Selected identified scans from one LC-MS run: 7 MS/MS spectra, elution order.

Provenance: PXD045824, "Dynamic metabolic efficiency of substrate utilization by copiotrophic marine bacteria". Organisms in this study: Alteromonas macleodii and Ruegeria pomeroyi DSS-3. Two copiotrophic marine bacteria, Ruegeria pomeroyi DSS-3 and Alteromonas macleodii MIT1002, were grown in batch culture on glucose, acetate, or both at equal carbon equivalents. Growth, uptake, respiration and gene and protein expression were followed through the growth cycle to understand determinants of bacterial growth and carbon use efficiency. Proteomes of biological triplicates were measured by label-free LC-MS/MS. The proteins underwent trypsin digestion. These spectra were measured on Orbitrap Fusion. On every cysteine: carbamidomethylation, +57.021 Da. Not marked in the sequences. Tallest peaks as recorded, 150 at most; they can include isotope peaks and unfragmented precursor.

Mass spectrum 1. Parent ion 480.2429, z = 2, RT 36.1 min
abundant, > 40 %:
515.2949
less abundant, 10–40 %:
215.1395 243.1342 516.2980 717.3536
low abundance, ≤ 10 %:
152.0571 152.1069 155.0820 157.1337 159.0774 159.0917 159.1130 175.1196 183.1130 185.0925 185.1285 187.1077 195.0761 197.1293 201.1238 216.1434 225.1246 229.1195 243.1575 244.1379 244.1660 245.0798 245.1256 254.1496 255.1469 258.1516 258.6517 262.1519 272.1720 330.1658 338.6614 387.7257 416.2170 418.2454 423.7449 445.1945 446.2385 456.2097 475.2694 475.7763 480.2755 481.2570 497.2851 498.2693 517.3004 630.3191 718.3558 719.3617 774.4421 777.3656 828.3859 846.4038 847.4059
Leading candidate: LESDPGVSR
Assignment confidence: secure, 99%
Chemical formula: C39H66N12O16 | Cleavages seen: 7 of 8 | Protein: ABC transporter, permease protein (SPO0433, Q5LWA9) | Residues: 533-541 | Protein's organism: Ruegeria pomeroyi | Stretches of unproven order: G6-V7
Annotation:
175.12,y1
262.15,y2
418.25,y4
515.29,y5
258.15,y5 2+
630.32,y6
717.35,y7
846.40,y8
243.13,b2
330.17,b3
445.19,b4
245.13,y2-NH3
497.29,y5-H2O
498.27,y5-NH3
828.39,y8-H2O
225.12,b2-H2O
215.14,a2
155.08,internal PG
159.11,internal VS-CO
187.11,internal VS
254.15,internal PGV
216.14,a2 13C
244.14,b2 13C
258.65,y5 2+ 13C
516.30,y5 13C
517.30,y5 13C2
718.36,y7 13C
719.36,y7 13C2
847.41,y8 13C

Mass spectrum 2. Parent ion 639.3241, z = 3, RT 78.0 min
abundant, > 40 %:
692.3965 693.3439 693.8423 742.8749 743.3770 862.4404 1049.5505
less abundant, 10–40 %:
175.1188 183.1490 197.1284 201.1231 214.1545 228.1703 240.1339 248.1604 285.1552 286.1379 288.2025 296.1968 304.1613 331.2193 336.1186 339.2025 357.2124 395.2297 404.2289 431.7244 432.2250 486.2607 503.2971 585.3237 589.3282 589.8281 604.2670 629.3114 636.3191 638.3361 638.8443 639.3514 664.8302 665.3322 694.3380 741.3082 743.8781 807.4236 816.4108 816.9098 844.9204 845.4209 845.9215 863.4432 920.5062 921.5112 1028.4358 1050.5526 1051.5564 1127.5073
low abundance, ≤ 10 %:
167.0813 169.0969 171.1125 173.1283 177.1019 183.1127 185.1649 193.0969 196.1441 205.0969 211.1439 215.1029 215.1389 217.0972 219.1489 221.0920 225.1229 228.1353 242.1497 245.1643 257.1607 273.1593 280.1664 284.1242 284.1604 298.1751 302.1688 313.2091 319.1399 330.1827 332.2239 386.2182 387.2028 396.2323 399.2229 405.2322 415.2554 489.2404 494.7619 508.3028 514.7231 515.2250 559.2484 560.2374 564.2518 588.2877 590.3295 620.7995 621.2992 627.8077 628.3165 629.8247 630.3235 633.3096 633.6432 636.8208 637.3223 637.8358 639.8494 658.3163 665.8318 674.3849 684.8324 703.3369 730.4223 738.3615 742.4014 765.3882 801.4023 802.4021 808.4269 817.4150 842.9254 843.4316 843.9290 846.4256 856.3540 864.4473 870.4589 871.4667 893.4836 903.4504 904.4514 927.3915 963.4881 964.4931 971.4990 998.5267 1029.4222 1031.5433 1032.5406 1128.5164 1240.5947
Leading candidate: GGLGFVGGPGETQIEADRR
Assignment confidence: secure, 99%
Chemical formula: C81H130N26O28 | Cleavages seen: 9 of 18 | Protein: GTPase HflX (hflX, Q5LRP5) | Residues: 153-171 | Protein's organism: Ruegeria pomeroyi | Stretches of unproven order: G1-L3, P9-E11, T12-D17
Annotation:
175.12,y1
331.22,y2
494.76,y8 2+
636.32,y11 2+
664.83,y12 2+
693.34,y13 2+
742.87,y14 2+
816.41,y15 2+
844.92,y16 2+
228.14,b3
285.16,b4
432.23,b5
313.21,y2-H2O
628.32,y5-H2O
971.50,y8-NH3
627.81,y11-NH3 2+
684.83,y13-NH3 2+
257.16,a4
404.23,a5
284.12,internal PGE
332.22,y2 13C
405.23,a5 13C
636.82,y11 2+ 13C
637.32,y11 2+ 13C2
665.33,y12 2+ 13C
665.83,y12 2+ 13C2
693.84,y13 2+ 13C
694.34,y13 2+ 13C2
743.38,y14 2+ 13C
743.88,y14 2+ 13C2
816.91,y15 2+ 13C
817.42,y15 2+ 13C2
845.42,y16 2+ 13C
845.92,y16 2+ 13C2
846.43,y16 2+ 13C3
Probable second peptide in the scan: QLGYDVIVTADHGQDER, charge 3, m/z 639.31; its peaks: b2 242.15, y2 304.16, y5 604.27, y7 856.35, y8 927.39, y9 1028.44, y10 1127.51, y11 1240.59

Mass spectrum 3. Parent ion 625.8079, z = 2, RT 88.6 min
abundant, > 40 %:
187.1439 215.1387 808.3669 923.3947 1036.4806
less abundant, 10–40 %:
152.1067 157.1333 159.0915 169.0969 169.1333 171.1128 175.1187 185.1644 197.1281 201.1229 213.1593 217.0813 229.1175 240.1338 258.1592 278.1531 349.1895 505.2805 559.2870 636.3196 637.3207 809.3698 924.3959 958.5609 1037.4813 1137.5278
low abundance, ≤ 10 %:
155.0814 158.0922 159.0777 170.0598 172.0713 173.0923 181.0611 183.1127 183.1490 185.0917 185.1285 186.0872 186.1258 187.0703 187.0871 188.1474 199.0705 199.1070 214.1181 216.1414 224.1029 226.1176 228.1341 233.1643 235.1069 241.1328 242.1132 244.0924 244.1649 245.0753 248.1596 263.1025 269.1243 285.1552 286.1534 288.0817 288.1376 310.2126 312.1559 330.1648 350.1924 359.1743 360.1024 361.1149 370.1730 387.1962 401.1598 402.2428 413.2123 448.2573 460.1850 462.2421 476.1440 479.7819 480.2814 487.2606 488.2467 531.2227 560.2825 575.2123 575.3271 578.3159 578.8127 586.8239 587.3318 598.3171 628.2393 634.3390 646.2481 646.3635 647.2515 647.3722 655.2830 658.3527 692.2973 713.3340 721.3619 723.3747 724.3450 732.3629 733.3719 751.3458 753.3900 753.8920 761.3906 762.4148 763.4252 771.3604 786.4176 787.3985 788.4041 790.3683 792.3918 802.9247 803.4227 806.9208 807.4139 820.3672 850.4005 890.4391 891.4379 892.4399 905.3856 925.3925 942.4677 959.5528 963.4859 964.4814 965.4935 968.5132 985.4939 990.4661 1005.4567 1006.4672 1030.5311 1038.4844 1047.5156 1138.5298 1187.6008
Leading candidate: LTIDGDMGVAMK
Assignment confidence: secure, 99%
Chemical formula: C52H91N13O18S2 | Cleavages seen: 10 of 11 | Protein: Sterol carrier family protein (SPO1415, Q5LTJ9) | Residues: 79-90 | Protein's organism: Ruegeria pomeroyi | Stretches of unproven order: M11-K12
Annotation:
278.15,y2
349.19,y3
448.26,y4
505.28,y5
636.32,y6
751.35,y7
808.37,y8
923.39,y9
1036.48,y10
1137.53,y11
215.14,b2
905.39,y9-H2O
197.13,b2-H2O
310.21,b3-H2O
187.14,a2
171.11,internal VA
201.12,internal ID-CO
228.13,internal GVA
229.12,internal ID
288.08,internal DGD
288.14,internal MGV
312.16,internal TID-H2O
330.16,internal TID
359.17,internal MGVA
361.11,internal GDMG
188.15,a2 13C
216.14,b2 13C
350.19,y3 13C
637.32,y6 13C
809.37,y8 13C
924.40,y9 13C
925.39,y9 13C2
1037.48,y10 13C
1038.48,y10 13C2
1138.53,y11 13C
Probable second peptide in the scan: WVLEYAPGSAR, charge 2, m/z 624.82; its peaks: y1 175.12, b2 286.15, y5 487.26, y7 721.36, y8 850.40, y9 963.49

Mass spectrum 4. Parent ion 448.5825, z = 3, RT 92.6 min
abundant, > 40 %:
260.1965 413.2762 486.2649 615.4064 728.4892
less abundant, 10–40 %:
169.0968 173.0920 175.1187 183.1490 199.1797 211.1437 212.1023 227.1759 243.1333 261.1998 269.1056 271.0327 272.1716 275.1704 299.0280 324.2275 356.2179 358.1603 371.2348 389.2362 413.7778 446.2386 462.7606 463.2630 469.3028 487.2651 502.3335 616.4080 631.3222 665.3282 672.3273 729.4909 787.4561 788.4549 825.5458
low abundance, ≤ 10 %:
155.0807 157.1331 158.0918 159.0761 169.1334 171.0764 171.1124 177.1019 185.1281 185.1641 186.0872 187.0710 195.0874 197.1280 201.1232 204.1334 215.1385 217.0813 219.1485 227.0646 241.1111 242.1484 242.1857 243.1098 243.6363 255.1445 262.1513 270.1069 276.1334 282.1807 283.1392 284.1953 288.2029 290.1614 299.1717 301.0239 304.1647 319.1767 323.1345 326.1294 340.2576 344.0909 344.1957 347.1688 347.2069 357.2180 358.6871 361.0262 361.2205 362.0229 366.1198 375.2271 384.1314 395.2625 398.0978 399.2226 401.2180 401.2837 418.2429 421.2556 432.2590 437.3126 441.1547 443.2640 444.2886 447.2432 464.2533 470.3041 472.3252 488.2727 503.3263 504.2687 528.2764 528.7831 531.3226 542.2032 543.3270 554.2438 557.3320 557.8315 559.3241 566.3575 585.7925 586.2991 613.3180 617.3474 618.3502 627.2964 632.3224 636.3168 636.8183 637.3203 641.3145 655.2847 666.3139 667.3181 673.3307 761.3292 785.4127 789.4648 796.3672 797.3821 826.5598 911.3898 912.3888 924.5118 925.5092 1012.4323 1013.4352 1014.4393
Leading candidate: AGFVALIGEPNAGK
Assignment confidence: probable, 90%
Chemical formula: C61H98N16O18 | Cleavages seen: 7 of 13 | Protein: GTPase Era (era, Q5LVK9) | Residues: 5-18 | Protein's organism: Ruegeria pomeroyi | Stretches of unproven order: A1-F3, V4-A5, G8-E9, P10-N11, G13-K14
Annotation:
204.13,y2
275.17,y3
486.26,y5
672.33,y7
785.41,y8
276.13,b3
446.24,b5
559.32,b6
418.24,a5
447.24,b5 13C
487.27,y5 13C
488.27,y5 13C2
673.33,y7 13C
Probable second peptide in the scan: ATDMHGLLEDLK, charge 3, m/z 448.23; its peaks: b2 173.09, y2 260.20, y4 504.27, y5 617.35, y7 787.46, y8 924.51

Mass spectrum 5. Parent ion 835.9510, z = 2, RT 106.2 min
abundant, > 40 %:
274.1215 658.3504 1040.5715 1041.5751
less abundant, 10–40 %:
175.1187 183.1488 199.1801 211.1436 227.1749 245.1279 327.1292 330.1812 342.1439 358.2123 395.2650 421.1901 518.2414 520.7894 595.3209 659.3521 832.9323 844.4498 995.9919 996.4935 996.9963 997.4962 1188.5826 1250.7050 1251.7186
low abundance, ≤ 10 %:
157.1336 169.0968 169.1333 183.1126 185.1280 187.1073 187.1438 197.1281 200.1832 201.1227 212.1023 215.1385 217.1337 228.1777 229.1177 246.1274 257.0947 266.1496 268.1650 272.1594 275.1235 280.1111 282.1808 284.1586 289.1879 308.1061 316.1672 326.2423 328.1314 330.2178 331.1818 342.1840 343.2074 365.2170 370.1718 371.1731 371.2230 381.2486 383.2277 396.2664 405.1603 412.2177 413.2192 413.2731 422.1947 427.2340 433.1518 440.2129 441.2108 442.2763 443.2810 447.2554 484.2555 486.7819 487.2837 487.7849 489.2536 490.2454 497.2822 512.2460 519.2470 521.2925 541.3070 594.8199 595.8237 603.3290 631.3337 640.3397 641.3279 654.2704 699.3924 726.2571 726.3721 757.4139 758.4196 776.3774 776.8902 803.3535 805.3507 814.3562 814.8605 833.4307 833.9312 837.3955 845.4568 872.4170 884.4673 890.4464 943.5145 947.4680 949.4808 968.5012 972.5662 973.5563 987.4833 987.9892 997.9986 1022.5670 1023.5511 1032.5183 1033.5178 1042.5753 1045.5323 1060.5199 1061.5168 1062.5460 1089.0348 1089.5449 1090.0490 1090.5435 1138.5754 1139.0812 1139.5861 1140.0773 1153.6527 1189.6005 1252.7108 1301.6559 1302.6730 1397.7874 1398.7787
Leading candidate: ICFPIPVSVPNGTAAK
Assignment confidence: secure, 99%
Chemical formula: C76H123N19O21S | Cleavages seen: 10 of 15 | Protein: Uncharacterized protein (SPO3014, Q5LP38) | Residues: 70-85 | Protein's organism: Ruegeria pomeroyi | Stretches of unproven order: I1-C2, P10-N11, G12-T13, A14-K16
Annotation:
289.19,y3
447.26,y5
658.35,y7
757.41,y8
844.45,y9
943.51,y10
1040.57,y11
520.79,y11 2+
1153.65,y12
1250.71,y13
1397.79,y14
699.39,y14 2+
274.12,b2
421.19,b3
518.24,b4
201.12,y2-NH3
272.16,y3-NH3
640.34,y7-H2O
641.33,y7-NH3
1022.57,y11-H2O
1023.55,y11-NH3
246.13,a2
490.25,a4
169.10,internal VS-H2O
169.13,internal PV-CO
183.15,internal PI-CO
187.11,internal VS
197.13,internal PV
211.14,internal PI
212.10,internal PN
217.13,internal FP-CO
245.13,internal FP
266.15,internal PVS-H2O
280.11,internal CF-CO
284.16,internal PVS
308.11,internal CF
358.21,internal FPI
370.17,internal PNGT
383.23,internal PVSV
405.16,internal CFP
441.21,internal PNGTA
512.25,internal PNGTAA
275.12,b2 13C
422.19,b3 13C
519.25,b4 13C
521.29,y11 2+ 13C
659.35,y7 13C
758.42,y8 13C
845.46,y9 13C
1041.58,y11 13C
1042.58,y11 13C2
1251.72,y13 13C
1398.78,y14 13C

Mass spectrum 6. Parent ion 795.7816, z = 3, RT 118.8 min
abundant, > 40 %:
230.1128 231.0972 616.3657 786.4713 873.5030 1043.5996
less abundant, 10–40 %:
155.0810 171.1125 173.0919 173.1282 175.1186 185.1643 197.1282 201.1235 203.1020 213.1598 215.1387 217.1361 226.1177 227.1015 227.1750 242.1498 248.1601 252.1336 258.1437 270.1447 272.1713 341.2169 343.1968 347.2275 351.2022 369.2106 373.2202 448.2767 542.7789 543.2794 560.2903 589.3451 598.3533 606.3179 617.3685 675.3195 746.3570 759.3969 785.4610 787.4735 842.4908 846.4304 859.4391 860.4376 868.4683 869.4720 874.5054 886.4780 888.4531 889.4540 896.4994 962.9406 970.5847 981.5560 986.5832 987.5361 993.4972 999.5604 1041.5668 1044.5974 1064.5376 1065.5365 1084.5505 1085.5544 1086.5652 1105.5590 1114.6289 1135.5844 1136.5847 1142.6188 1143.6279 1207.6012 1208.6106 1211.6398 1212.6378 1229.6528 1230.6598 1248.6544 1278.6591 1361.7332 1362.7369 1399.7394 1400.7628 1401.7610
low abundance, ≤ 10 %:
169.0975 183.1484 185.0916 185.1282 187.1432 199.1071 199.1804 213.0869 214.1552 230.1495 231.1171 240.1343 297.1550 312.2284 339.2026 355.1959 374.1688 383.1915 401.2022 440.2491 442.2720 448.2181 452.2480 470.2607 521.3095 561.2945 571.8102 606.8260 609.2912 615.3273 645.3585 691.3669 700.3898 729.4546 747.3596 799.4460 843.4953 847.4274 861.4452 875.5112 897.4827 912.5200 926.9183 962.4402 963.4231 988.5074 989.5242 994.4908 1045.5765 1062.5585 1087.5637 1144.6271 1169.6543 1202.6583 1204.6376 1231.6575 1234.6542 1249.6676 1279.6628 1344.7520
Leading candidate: TEIGIRPEFVSLGLSGLPATVTK
Assignment confidence: secure, 99%
Chemical formula: C108H181N27O33 | Cleavages seen: 13 of 22 | Protein: Sugar ABC transporter, ATP-binding protein (SPO0610, Q5LVT5) | Residues: 279-301 | Protein's organism: Ruegeria pomeroyi | Stretches of unproven order: T1-E2, I3-G4, I5-V10, P18-A19, T22-K23
Annotation:
248.16,y2
347.23,y3
448.28,y4
616.37,y6
729.45,y7
786.47,y8
873.50,y9
986.58,y10
1043.60,y11
231.10,b2
401.20,b4
1142.62,b10
571.81,b10 2+
1229.65,b11
615.33,b11 2+
1399.74,b13
700.39,b13 2+
230.15,y2-H2O
598.35,y6-H2O
213.09,b2-H2O
383.19,b4-H2O
1211.64,b11-H2O
606.32,b11-H2O 2+
691.37,b13-H2O 2+
203.10,a2
1114.63,a10
240.13,internal SLG-H2O
252.13,internal PAT-H2O
258.14,internal SLG
270.14,internal PAT
339.20,internal GLPA
355.20,internal SGLP
369.21,internal PATV
374.17,internal PEF
470.26,internal PATVT
617.37,y6 13C
787.47,y8 13C
874.51,y9 13C
875.51,y9 13C2
1044.60,y11 13C
1143.63,b10 13C
1144.63,b10 13C2
1212.64,b11-H2O 13C
1230.66,b11 13C
1231.66,b11 13C2
Probable second peptide in the scan: FGDGVITPEPDGIPQLADWQAR, charge 3, m/z 794.73; its peaks: y1 175.12, y4 560.29, y5 675.32, y6 746.36, y7 859.44, y9 1084.55

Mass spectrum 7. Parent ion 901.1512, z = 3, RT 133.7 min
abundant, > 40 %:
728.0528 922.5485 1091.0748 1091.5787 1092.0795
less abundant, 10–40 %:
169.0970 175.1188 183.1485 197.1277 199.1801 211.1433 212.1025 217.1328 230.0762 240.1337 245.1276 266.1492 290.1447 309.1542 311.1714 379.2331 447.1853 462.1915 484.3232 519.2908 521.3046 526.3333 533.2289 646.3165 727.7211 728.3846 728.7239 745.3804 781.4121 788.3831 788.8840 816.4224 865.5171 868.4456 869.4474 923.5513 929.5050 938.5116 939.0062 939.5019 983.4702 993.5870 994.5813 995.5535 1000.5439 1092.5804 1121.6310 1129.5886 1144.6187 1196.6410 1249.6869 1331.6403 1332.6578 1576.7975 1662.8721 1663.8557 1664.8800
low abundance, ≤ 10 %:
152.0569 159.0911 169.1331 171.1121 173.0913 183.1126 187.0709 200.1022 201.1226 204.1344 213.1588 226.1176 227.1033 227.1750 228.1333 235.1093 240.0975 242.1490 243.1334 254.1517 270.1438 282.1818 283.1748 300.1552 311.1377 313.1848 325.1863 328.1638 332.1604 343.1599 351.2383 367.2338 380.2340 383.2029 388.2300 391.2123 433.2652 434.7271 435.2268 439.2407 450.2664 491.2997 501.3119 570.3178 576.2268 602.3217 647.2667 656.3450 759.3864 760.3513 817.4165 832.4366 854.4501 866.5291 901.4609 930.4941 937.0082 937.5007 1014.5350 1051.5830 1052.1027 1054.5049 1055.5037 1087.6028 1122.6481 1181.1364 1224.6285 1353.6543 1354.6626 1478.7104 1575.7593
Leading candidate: AAPAPLPPNPLPVIEGLADSPLHQMR
Assignment confidence: probable, 90%
Chemical formula: C122H197N33O34S | Cleavages seen: 11 of 25 | Protein: Multicopper oxidase domain protein (SPO1361, Q5LTQ2) | Residues: 302-327 | Protein's organism: Ruegeria pomeroyi | Stretches of unproven order: A1-P3, P5-L6, P7-N9, P10-L11, P12-I14, E15-L17, P21-M25
Annotation:
175.12,y1
781.41,y6
391.21,y6 2+
868.45,y7
434.73,y7 2+
983.47,y8
1054.50,y9
1353.65,y12
1662.87,y15
937.01,y17 2+
1091.07,y20 2+
240.13,b3
311.17,b4
521.30,b6
283.17,a4
435.23,y7 2+ 13C
869.45,y7 13C
1055.50,y9 13C
1091.58,y20 2+ 13C
1092.08,y20 2+ 13C2
1092.58,y20 2+ 13C3
1354.66,y12 13C
Probable second peptide in the scan: LSLTATGDLPAVVLVQQAGPGPILAAAR, charge 3, m/z 900.52; its peaks: b2 201.12, y4 388.23, y5 501.31, b8 759.39, y10 922.55, y11 993.59